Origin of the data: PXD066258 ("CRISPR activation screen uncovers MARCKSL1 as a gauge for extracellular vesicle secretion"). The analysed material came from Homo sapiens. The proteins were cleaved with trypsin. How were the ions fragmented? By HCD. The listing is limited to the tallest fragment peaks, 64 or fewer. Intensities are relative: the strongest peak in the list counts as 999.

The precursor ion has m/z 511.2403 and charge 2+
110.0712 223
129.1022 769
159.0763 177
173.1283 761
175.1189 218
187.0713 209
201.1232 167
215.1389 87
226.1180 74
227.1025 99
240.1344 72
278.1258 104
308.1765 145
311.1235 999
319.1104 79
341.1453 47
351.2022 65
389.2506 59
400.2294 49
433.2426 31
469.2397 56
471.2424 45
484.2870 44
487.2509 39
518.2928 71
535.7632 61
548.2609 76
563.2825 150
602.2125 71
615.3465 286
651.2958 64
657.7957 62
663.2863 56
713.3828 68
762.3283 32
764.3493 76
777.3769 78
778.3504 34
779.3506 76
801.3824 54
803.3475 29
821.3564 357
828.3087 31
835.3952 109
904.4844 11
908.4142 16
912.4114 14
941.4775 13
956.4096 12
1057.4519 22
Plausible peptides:
* SIGTDNVC(cam)R (confidence 99%)
Modifications: carbamidomethylation on C8; Formula: C39H68N14O16S; Error: +0.2 ppm; Share of listed intensity explained: 27%; Bonds covered: 4 of 8; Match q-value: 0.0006; Protein match: Importin-11 (IPO11, Q9UI26); Location: 255-263; Protein's organism: Homo sapiens; Residues whose order the peaks leave open: S1-I2, G3-T4, N6-C8
Interpreted peaks: a2 173.1283; y1 175.1189; b2 201.1232; b3-H2O 240.1344; y4 548.2609; y5 663.2863; y7-H2O 803.3475; y7 821.3564